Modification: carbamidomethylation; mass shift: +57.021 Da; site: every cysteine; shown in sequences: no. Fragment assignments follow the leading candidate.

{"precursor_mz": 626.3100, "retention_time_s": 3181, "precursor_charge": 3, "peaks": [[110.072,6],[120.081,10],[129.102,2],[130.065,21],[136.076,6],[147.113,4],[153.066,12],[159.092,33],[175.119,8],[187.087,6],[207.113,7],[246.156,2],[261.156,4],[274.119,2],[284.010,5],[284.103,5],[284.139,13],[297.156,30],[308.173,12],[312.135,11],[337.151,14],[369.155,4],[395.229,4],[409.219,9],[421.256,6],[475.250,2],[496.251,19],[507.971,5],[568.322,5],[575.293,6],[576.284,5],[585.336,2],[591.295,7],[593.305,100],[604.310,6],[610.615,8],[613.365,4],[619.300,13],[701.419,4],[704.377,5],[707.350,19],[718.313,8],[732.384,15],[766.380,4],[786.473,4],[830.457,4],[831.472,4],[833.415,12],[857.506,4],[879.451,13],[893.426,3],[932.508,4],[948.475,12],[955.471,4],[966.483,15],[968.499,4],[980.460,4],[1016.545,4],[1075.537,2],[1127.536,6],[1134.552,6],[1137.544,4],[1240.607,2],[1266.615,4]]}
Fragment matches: imm H (110.07), imm F (120.08), imm Y (136.08), imm W (159.09), y(1)+ (175.12), y(2)+ (246.16), internal SW (274.12), y(5)++ (297.16), internal GLH (308.17), b(2)-H2O+ (312.14), b(3)-H2O+ (369.16), y(3)+ (409.22), internal GLHL (421.26), y(4)+ (496.25), y(5)-H2O+ (575.29), y(5)-NH3+ (576.28), y(5)+ (593.31), b(5)-H2O+ (619.30), y(6)+ (707.35), b(6)-H2O+ (732.38), b(7)-H2O+ (879.45), y(7)+ (893.43), b(8)-H2O+ (966.48), y(8)+ (980.46), y(9)+ (1127.54), y(10)+ (1240.61), b(10)-H2O+ (1266.62)
Putative peptide: [Acetyl]-TWGLHLFSWNPSYAR
Confidence: very high, 99%
Mods: acetylation on the N-terminus
Chemical formula: C90H121N23O22
Calculated monoisotopic mass: 1875.9057 Da
Cleavages seen: 10 of 14
Organism: Homo sapiens
Precursor neutral mass: 1875.908 Da
Residues whose order the peaks leave open: T1-H5

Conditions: In terms of species, the sample is from Homo sapiens. The peptides result from digestion with trypsin. Ion dissociation was performed by HCD.